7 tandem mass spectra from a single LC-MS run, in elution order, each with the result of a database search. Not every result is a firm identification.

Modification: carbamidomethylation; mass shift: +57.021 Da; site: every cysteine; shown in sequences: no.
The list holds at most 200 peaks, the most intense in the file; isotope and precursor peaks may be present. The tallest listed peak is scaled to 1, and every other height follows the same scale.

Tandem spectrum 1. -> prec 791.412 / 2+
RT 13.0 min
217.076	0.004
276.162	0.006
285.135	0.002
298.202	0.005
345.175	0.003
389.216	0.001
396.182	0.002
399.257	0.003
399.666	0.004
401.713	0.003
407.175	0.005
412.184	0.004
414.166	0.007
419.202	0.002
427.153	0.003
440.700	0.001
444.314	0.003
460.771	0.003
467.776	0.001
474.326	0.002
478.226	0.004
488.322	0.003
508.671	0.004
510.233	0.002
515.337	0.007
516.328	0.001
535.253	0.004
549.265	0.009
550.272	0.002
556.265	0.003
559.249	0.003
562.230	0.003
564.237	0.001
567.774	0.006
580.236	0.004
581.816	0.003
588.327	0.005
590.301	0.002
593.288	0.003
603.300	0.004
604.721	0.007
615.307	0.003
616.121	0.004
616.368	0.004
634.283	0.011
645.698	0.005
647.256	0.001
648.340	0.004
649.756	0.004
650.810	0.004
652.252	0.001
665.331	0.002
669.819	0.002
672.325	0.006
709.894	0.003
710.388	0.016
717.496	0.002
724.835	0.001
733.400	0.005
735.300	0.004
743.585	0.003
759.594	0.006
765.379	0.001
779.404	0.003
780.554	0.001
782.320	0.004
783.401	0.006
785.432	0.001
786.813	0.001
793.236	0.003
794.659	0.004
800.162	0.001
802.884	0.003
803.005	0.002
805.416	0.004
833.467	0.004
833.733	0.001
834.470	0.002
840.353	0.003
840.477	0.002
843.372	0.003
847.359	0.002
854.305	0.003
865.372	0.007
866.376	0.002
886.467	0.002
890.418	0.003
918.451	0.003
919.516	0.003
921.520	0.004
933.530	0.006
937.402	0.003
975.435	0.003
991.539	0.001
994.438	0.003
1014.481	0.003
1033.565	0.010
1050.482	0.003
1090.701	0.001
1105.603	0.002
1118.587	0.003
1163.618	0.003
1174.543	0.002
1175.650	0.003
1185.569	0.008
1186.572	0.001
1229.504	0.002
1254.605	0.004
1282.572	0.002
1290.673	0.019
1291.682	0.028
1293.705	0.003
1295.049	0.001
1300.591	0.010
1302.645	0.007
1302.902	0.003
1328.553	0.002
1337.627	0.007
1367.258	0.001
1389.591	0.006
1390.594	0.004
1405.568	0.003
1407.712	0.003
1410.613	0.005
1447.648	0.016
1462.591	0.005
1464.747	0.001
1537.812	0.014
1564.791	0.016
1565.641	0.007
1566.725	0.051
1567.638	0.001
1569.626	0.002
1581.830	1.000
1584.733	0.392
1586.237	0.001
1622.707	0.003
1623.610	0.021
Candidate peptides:
#1 YKDAANSDKTVTIR (0.60)
Fragment assignments: 488.322 is y4; 919.516 is y8; 1033.565 is y9; 1175.650 is y11; 588.327 is y11^2+; 1290.673 is y12; 709.894 is y13^2+; 478.226 is b4; 549.265 is b5; 865.372 is b8; 1407.712 is b13; 847.359 is b8-18; 975.435 is b9-18; 1581.830 is precursor; 550.272 is b5 M+1; 866.376 is b8 M+1; 1291.682 is y12 M+1

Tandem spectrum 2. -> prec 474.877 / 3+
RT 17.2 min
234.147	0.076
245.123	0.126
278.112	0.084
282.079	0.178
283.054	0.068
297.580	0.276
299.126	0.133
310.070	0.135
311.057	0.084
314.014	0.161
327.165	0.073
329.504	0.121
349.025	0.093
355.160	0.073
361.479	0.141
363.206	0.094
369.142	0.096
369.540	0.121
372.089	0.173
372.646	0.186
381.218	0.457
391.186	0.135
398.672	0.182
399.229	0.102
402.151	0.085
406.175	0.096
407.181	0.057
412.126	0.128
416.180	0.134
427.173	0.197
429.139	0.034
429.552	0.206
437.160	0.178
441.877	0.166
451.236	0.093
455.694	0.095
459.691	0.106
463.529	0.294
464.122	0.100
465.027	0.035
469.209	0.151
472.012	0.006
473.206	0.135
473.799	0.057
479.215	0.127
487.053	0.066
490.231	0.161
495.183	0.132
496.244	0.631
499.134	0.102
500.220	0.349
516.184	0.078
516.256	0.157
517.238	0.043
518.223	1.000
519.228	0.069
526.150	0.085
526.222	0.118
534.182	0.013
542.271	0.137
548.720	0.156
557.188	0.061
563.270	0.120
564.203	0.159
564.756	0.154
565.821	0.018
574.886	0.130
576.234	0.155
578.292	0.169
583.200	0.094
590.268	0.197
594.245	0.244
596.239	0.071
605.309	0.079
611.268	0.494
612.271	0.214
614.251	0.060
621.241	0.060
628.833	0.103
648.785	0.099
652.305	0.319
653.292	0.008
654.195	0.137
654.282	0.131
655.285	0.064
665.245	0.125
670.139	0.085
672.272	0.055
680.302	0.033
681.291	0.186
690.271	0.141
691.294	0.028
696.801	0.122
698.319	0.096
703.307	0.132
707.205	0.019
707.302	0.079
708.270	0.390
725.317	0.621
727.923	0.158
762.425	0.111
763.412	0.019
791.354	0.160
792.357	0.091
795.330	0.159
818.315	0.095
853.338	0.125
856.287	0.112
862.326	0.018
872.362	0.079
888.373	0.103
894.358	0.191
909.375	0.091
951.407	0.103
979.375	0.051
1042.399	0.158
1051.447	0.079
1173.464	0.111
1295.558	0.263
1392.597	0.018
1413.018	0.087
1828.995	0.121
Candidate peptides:
#1 QDKYYNDDFSK (0.99)
Elemental formula: C63H87N15O23
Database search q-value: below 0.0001
Protein's organism: Flavobacterium johnsoniae
Fragment assignments: 234.147 is y2; 381.218 is y3; 496.244 is y4; 611.268 is y5; 725.317 is y6; 888.373 is y7; 1051.447 is y8; 526.222 is y8^2+; 590.268 is y9^2+; 698.319 is b5; 1042.399 is b8; 363.206 is y3-18; 479.215 is y4-17; 594.245 is y5-17; 707.302 is y6-18; 708.270 is y6-17; 355.160 is b3-17; 517.238 is b4-18; 518.223 is b4-17; 680.302 is b5-18; 681.291 is b5-17; 795.330 is b6-17; 909.375 is b7-18; 455.694 is b7-17^2+; 469.209 is precursor-17^3+; 519.228 is b4-17 M+1; 612.271 is y5 M+1

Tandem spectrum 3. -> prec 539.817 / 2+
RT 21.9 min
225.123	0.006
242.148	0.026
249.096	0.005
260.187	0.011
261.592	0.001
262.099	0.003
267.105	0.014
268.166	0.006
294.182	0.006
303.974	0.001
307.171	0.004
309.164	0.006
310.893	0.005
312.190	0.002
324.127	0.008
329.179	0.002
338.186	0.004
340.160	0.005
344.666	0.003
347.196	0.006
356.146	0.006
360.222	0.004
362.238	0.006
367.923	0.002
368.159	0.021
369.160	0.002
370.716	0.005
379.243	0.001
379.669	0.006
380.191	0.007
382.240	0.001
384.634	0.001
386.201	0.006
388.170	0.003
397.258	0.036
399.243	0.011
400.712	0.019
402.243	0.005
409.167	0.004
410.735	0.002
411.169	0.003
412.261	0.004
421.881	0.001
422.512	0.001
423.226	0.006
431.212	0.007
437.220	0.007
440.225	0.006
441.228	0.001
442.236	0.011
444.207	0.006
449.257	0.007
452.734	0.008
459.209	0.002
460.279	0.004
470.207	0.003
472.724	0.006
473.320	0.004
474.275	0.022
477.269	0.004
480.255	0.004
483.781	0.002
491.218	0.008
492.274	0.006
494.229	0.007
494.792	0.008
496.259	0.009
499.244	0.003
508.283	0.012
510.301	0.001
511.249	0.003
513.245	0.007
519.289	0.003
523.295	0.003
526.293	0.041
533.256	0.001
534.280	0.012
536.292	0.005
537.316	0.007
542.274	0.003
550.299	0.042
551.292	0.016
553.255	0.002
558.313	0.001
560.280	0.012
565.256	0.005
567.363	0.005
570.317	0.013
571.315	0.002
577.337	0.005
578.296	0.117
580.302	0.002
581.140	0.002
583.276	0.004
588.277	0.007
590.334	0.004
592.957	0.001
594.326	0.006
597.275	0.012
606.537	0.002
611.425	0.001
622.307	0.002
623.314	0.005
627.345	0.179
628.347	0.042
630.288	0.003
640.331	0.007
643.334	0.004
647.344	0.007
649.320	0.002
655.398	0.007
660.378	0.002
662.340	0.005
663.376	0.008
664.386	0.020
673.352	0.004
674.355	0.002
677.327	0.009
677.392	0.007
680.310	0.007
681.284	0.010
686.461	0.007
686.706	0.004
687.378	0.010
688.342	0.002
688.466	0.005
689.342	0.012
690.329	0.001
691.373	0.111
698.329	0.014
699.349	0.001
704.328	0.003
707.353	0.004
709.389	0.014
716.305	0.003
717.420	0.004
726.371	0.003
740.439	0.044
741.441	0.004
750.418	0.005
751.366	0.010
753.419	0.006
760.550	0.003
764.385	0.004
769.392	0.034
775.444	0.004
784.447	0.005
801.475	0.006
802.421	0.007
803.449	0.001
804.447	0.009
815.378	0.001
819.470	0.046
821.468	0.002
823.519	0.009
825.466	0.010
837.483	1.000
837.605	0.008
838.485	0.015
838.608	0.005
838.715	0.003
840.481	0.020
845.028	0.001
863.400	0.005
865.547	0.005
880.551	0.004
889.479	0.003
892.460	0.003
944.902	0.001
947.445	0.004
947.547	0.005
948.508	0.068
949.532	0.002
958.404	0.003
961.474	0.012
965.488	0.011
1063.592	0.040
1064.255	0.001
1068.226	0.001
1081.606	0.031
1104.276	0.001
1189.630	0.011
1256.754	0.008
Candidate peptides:
#1 LQPITEHLK (0.99)
Elemental formula: C49H83N13O14
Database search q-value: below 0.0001
Protein's organism: Flavobacterium johnsoniae
Fragment assignments: 397.258 is y3; 526.293 is y4; 627.345 is y5; 740.439 is y6; 370.716 is y6^2+; 837.483 is y7; 242.148 is b2; 379.243 is y3-18; 508.283 is y4-18; 819.470 is y7-18; 410.735 is y7-17^2+; 947.547 is y8-18; 948.508 is y8-17; 474.275 is y8-18^2+; 225.123 is b2-17; 802.421 is b7-17; 294.182 is PIT-18 internal; 312.190 is PIT internal; 368.159 is TEH internal; 380.191 is EHL internal; 578.296 is PITEH internal; 691.373 is PITEHL internal; 369.160 is TEH internal M+1; 628.347 is y5 M+1; 741.441 is y6 M+1; 838.485 is y7 M+1

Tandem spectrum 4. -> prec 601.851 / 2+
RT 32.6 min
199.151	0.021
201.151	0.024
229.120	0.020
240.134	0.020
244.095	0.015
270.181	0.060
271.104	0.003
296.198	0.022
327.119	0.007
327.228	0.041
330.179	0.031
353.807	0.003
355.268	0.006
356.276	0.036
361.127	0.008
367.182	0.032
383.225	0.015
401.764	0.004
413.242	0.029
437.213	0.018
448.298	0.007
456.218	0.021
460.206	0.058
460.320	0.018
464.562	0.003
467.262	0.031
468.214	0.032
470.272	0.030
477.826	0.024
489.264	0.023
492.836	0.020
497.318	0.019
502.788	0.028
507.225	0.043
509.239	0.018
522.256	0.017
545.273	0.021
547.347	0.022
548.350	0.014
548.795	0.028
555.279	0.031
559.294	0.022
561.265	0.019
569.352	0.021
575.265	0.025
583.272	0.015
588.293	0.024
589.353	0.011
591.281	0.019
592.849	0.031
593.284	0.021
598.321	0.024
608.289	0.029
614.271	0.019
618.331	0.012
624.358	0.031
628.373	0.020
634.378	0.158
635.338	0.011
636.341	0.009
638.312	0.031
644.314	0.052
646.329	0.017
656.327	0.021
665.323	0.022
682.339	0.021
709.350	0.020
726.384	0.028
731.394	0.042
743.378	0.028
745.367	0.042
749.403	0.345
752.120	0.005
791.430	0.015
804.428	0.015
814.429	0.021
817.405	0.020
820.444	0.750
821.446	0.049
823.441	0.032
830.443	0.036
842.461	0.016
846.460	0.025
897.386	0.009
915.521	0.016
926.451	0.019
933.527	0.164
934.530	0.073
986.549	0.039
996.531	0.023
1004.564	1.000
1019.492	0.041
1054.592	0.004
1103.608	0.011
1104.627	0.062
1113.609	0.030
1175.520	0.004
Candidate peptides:
#1 VVALADSSVTLK (0.99)
Elemental formula: C53H95N13O18
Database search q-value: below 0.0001
Fragment assignments: 460.320 is y4; 547.347 is y5; 634.378 is y6; 749.403 is y7; 820.444 is y8; 933.527 is y9; 467.262 is y9^2+; 1004.564 is y10; 502.788 is y10^2+; 270.181 is b3; 842.461 is b9; 731.394 is y7-18; 915.521 is y9-18; 986.549 is y10-18; 592.849 is precursor-18^2+; 548.350 is y5 M+1; 821.446 is y8 M+1; 934.530 is y9 M+1

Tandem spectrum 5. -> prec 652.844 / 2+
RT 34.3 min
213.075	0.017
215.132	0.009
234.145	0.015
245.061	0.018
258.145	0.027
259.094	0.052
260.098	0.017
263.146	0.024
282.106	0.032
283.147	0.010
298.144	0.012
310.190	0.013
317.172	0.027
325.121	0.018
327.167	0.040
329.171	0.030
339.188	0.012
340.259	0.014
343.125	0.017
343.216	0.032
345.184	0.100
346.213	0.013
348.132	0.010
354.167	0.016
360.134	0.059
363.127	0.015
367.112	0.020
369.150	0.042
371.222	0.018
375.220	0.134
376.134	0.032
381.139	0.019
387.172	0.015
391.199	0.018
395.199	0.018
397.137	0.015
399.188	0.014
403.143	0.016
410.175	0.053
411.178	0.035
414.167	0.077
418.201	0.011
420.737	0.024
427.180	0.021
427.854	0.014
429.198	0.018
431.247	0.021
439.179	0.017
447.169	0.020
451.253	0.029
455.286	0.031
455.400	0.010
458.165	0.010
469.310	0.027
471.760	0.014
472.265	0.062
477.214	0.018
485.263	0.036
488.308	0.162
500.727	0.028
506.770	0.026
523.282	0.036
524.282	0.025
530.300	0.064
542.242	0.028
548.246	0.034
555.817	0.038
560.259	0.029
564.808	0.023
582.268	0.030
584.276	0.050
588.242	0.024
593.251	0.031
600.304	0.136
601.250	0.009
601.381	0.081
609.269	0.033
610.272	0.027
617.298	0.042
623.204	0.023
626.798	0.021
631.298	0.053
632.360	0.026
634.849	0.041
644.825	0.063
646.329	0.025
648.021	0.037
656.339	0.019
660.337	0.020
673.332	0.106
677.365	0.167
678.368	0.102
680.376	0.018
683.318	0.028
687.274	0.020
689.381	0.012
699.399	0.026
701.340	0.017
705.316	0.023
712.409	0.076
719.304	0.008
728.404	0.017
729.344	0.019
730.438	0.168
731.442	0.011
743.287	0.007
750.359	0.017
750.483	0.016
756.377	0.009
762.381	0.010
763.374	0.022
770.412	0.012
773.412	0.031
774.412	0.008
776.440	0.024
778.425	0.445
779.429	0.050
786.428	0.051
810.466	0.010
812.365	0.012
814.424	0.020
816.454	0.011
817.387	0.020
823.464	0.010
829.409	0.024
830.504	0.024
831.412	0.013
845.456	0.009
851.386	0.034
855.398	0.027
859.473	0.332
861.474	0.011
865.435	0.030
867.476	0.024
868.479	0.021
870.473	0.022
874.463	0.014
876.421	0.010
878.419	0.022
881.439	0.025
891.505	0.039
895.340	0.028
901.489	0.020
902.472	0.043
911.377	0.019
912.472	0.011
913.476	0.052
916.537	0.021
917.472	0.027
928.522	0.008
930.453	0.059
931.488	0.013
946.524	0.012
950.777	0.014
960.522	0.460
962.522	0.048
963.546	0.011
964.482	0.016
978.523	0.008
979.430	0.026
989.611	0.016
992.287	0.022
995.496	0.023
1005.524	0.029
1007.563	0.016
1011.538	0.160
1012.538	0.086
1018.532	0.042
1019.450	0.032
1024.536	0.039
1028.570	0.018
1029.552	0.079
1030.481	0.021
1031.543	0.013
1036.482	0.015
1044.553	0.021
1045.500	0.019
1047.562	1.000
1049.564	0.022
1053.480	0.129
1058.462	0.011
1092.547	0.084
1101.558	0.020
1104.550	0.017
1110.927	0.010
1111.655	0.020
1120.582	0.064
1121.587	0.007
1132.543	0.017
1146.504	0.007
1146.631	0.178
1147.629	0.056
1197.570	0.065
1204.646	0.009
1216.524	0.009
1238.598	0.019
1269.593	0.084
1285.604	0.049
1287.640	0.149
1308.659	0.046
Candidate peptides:
#1 SAVSTEELLIDK (0.90)
Elemental formula: C56H97N13O22
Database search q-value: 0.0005
Protein's organism: Flavobacterium johnsoniae
Fragment assignments: 375.220 is y3; 488.308 is y4; 601.381 is y5; 730.438 is y6; 859.473 is y7; 960.522 is y8; 1047.562 is y9; 1146.631 is y10; 258.145 is b3; 817.387 is b8; 471.760 is y8-18^2+; 1029.552 is y9-18; 564.808 is y10-18^2+; 327.167 is b4-18; 912.472 is b9-18; 340.259 is LLI internal; 447.169 is STEE internal; 455.286 is LLID internal; 485.263 is EELL internal; 731.442 is y6 M+1; 1147.629 is y10 M+1

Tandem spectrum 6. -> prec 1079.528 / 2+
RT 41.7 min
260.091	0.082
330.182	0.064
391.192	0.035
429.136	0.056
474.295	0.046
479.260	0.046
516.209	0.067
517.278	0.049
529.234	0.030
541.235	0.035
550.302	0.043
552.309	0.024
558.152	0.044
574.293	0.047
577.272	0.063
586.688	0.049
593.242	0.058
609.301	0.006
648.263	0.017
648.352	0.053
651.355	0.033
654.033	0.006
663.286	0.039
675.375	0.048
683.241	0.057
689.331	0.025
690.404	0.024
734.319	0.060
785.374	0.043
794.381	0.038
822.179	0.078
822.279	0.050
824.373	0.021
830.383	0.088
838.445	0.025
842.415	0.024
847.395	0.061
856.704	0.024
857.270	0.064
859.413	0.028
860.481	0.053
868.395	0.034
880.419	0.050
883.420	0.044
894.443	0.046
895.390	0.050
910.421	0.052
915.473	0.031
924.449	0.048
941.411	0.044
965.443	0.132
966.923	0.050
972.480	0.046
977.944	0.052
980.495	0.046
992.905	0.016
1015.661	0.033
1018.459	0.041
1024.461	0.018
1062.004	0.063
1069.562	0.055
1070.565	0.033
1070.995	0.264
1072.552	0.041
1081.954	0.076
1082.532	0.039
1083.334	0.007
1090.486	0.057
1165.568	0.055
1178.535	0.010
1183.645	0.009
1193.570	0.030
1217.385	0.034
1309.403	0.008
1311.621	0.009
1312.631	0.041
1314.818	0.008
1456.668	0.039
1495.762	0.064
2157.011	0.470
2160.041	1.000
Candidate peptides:
#1 NSEANFAIQNPGTYTFEVR (0.90)
Elemental formula: C95H140N26O32
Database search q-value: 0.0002
Fragment assignments: 550.302 is y4; 651.355 is y5; 915.473 is y7; 972.480 is y8; 1311.621 is y11; 1495.762 is y13; 516.209 is b5; 663.286 is b6; 734.319 is b7; 847.395 is b8; 1165.568 is y10-18; 830.383 is b8-17; 1070.995 is precursor-17^2+

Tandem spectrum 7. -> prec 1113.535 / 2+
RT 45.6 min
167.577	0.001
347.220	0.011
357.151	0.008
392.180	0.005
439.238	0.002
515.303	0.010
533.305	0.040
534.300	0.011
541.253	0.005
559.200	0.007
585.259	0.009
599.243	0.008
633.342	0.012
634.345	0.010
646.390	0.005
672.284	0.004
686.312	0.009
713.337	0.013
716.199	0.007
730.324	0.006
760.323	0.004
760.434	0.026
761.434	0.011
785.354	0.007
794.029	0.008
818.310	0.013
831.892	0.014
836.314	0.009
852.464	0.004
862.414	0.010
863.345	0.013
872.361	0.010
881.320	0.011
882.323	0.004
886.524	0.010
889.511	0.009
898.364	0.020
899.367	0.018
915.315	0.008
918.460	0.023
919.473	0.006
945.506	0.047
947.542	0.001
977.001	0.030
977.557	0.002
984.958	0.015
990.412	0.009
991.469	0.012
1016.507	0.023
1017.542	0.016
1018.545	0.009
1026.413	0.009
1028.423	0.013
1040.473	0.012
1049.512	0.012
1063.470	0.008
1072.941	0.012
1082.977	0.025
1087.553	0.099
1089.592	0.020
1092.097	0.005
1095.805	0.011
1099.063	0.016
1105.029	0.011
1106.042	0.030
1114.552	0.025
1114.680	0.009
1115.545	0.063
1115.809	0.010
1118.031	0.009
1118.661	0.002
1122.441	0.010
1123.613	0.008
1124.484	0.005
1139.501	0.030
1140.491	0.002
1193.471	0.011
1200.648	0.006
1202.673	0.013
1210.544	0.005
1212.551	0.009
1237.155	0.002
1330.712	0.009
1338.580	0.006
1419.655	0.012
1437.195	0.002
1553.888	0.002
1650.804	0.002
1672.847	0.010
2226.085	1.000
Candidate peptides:
#1 YLDYDNNQLAAGQNIWSLK (0.90)
Elemental formula: C100H148N26O32
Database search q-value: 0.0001
Protein's organism: Flavobacterium johnsoniae
Fragment assignments: 533.305 is y4; 646.390 is y5; 760.434 is y6; 945.506 is y8; 1200.648 is y11; 392.180 is b3; 898.364 is b7; 1026.413 is b8; 1139.501 is b9; 1210.544 is b10; 1338.580 is b12; 515.303 is y4-18; 881.320 is b7-17; 1105.029 is precursor-17^2+; 2226.085 is precursor; 761.434 is y6 M+1; 882.323 is b7-17 M+1; 899.367 is b7 M+1

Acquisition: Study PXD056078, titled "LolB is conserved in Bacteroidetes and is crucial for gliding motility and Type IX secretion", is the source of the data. Source organism: Flavobacterium johnsoniae. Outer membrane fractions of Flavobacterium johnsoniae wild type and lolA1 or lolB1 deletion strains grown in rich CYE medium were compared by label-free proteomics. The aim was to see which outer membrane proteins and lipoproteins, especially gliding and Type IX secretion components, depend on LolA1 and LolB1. Digestion of the proteins employed trypsin. Acquisition was done on timsTOF Pro.